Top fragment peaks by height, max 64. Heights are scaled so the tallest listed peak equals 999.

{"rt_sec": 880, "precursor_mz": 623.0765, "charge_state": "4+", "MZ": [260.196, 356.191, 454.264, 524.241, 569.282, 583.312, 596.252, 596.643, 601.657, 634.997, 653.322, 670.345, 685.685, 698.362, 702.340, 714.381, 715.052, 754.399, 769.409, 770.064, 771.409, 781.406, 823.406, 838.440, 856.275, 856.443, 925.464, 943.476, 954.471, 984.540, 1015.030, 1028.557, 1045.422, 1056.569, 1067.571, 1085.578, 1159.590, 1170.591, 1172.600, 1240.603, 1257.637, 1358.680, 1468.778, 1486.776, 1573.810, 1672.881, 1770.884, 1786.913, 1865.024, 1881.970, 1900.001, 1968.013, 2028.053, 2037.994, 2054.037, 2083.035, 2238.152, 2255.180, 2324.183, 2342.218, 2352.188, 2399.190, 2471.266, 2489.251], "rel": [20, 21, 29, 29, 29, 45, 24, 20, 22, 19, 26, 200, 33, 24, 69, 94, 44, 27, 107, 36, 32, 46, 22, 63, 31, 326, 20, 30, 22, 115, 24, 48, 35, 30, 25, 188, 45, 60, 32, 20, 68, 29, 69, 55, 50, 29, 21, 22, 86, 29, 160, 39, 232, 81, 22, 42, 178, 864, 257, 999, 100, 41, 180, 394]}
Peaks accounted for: 260.20 = y2; 454.26 = y4; 583.31 = y5; 670.35 = y6; 769.41 = y7; 856.44 = y8; 984.54 = y9; 1085.58 = y10; 1786.91 = y16; 1900.00 = y17; 2028.05 = y18; 714.38 = y19^3+; 2255.18 = y20; 2342.22 = y21; 781.41 = y21^3+; 698.36 = b19^3+; 653.32 = y6-17; 838.44 = y8-18; 1067.57 = y10-18; 1881.97 = y17-18; 2238.15 = y20-17; 2324.18 = y21-18; 2489.25 = precursor; 356.19 = int. NLQ
Best candidate: FSNLQIRETSLDTKSVSEGHLK
Certainty: near certain
PTMs: none; Chemical formula: C107H177N31O37; Matched intensity: 72%; Bonds covered: 15 of 21; Source protein: Glial fibrillary acidic protein (Gfap, P47819); Precursor neutral mass: 2488.277 Da; Residues whose order the peaks leave open: R7-D12, L21-K22

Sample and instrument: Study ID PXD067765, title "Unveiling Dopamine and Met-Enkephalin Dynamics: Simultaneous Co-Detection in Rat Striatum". Sample organism: Rattus norvegicus. Fast-scan cyclic voltammetry at carbon microelectrodes was used to co-detect dopamine and met-enkephalin release in rat striatal slices under electrical stimulation of varying parameters. Peptides released from slices were captured on C18 microbeads and analysed by mass spectrometry to validate the enkephalin signals. Released neuropeptides captured on C18 microbeads placed on striatal slices, eluted and analysed by nanoLC-nanoESI-TIMS-MS/MS on a Bruker timsTOF Pro 2. Recorded for this sample: material: striatal slice releasate; extract: C18 microbead capture. The analysis was done without digesting the sample with a protease. Data were collected on timsTOF Pro 2.